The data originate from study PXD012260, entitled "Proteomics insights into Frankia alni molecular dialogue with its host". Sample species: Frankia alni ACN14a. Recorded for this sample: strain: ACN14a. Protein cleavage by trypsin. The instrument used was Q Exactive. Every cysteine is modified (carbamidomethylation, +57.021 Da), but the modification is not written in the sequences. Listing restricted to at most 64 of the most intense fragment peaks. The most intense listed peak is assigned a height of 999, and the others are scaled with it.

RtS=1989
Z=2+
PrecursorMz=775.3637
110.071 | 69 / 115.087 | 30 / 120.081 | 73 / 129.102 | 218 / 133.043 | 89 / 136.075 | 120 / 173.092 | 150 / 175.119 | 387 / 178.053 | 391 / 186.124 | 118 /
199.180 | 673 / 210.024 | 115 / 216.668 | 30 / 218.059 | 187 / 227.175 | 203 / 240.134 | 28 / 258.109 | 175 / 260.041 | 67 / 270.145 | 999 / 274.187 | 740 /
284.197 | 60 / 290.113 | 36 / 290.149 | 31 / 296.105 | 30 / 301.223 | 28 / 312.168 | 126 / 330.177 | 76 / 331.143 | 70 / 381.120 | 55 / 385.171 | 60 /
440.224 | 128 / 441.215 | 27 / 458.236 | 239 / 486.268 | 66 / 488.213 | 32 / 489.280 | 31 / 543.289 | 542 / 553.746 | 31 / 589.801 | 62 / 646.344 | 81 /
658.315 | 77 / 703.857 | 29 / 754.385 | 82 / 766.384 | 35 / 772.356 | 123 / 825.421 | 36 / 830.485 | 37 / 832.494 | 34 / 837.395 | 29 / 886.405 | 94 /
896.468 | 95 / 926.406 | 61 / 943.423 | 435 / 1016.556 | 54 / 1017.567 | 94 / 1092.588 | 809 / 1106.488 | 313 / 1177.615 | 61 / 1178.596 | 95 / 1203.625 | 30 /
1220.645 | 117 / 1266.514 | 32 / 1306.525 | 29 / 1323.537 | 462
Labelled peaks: 175.119 is y1 | 274.187 is y2 | 486.268 is y4 | 543.289 is y5 | 658.315 is y6 | 772.356 is y7 | 886.405 is y8 | 943.423 is y9 | 1106.488 is y10 | 553.746 is y10 2+ | 1266.514 is y11 | 1323.537 is y12 | 227.175 is b2 | 284.197 is b3 | 199.180 is a2 | 218.059 is int. GC | 331.143 is int. IGC | 381.120 is int. GCY | 133.043 is immonium C(cam) | 136.075 is immonium Y
Candidate: LIGCYGNNDGPDVR, 0.90
Mass error: +8.9 ppm
Intensity explained: 48%
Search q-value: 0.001
Residues the ladder does not order: P11-D12